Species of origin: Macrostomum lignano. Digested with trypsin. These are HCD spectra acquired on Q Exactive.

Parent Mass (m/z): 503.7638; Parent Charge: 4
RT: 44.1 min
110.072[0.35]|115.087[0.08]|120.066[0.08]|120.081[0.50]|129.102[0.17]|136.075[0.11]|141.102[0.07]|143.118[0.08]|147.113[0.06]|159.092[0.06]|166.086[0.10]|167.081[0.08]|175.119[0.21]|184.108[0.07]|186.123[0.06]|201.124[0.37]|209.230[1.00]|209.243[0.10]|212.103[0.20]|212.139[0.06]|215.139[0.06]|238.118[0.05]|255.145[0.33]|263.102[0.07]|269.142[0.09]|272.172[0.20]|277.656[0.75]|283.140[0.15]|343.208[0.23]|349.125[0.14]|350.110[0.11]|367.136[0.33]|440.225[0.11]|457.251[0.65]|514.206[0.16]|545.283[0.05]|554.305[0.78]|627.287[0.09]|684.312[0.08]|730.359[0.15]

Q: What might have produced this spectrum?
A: DNHFLGKFDLTGIPNAPR 0.99

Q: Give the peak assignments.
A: H immonium (110.072), F immonium (120.081), y(1) (175.119), PN-CO internal (184.108), GK internal (186.123), PN internal (212.103), LT internal (215.139), y(2)-NH3 (255.145), FD internal (263.102), y(5)-NH3^2 (269.142), y(2) (272.172), y(5)^2 (277.656), PNA internal (283.140), y(3) (343.208), b(3)-H2O (349.125), b(3)-NH3 (350.110), b(3) (367.136), y(4)-NH3 (440.225), y(4) (457.251), b(4) (514.206), y(5) (554.305), b(5) (627.287), b(6) (684.312)

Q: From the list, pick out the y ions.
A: y1, y2, y3, y4 and y5.